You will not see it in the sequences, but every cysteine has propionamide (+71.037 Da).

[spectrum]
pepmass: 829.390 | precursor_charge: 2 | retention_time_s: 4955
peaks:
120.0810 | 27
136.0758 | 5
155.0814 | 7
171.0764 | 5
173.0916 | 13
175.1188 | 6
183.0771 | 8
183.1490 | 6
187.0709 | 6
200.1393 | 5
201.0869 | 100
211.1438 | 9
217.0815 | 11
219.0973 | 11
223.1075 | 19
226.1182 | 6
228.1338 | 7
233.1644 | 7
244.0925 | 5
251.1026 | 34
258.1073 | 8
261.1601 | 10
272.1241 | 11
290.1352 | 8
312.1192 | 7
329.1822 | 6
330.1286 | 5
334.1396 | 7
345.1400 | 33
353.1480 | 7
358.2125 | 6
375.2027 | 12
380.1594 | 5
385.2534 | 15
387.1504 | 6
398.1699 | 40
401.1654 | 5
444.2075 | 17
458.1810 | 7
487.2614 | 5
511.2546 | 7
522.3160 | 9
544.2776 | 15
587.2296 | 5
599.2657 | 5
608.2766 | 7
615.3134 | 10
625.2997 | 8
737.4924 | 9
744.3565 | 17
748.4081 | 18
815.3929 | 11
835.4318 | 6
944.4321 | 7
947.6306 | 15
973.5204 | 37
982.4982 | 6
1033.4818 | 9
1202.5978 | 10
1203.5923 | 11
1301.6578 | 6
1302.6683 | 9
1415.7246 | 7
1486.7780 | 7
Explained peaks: 120.08 (imm. F), 136.08 (imm. Y), 201.09 (y2-H2O), 219.10 (y2), 223.11 (a2), 251.10 (b2), 258.11 (int. GEA), 272.12 (y3-H2O), 290.14 (y3), 312.12 (int. EAE-H2O), 330.13 (int. EAE), 334.14 (int. FGE), 358.21 (int. PLF), 375.20 (int. FLN), 380.16 (b3-H2O), 387.15 (int. GEAE), 398.17 (b3), 401.17 (y4-H2O), 511.25 (b4), 544.28 (int. PLFGE), 608.28 (b5-NH3), 615.31 (int. PLFGEA), 625.30 (b5), 835.43 (b7), 982.50 (b8), 1033.48 (y10)
Best hit: SYFLNPLFGEAEAEA
Probability correct: 99%
Competing matches: none
Modifications: none; Molecular formula: C77H108N16O25; Share of listed intensity explained: 50%; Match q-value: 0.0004; Taxon: Bos taurus; Residues whose order the peaks leave open: S1-Y2, P6-L7, G9-E12, E14-A15

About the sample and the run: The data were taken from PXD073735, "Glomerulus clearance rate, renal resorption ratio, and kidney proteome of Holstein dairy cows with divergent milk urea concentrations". Source species: Bos taurus. Experimental condition: strain: German Holstein; material: kidney cortex and medulla; medium: total mixed ration, 15% crude protein. Proteolysis was carried out with trypsin. The mass spectrometer used for acquisition was Q Exactive HF.